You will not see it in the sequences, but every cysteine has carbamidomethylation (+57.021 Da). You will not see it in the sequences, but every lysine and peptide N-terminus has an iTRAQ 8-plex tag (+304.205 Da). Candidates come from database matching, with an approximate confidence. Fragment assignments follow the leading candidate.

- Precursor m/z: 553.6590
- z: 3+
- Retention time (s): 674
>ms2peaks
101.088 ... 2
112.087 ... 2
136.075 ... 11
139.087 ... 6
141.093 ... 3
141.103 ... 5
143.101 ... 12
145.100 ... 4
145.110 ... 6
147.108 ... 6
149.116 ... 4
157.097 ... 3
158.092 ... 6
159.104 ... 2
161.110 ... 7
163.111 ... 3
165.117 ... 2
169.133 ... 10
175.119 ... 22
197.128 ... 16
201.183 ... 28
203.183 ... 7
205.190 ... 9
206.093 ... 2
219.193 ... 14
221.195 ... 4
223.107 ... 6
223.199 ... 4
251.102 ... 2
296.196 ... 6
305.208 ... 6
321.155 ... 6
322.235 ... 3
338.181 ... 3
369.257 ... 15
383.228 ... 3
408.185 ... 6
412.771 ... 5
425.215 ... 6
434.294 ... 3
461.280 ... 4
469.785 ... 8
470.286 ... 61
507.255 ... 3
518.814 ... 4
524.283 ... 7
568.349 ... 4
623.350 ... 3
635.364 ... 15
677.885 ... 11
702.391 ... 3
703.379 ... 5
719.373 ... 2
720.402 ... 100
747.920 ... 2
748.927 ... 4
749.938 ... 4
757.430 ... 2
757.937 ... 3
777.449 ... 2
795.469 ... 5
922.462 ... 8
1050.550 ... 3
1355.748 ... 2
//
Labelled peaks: 175.119 y1; 338.181 y2; 425.215 y3; 524.283 y4; 623.350 y5; 720.402 y6; 922.462 y8; 369.257 b1^2+; 412.771 b2^2+; 470.286 b3^2+; 518.814 b4^2+; 568.349 b5^2+; 158.092 y1-NH3; 321.155 y2-NH3; 408.185 y3-NH3; 507.255 y4-NH3; 702.391 y6-H2O; 703.379 y6-NH3; 461.280 b3-H2O^2+; 169.133 PV-CO internal; 197.128 PV internal; 223.107 SY-CO internal; 251.102 SY internal; 296.196 PVV internal; 383.228 PVVS internal; 112.087 R-NH3 immonium; 136.075 Y immonium
Top hit: KSDPVVSYR (99%)
PTMs: only the fixed ones
Theoretical neutral mass: 1657.9613 Da
Backbone bonds with an ion: 8 of 8
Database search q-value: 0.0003
Observed mass: 1657.955 Da

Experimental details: Digested with trypsin. The spectra were recorded on Q Exactive.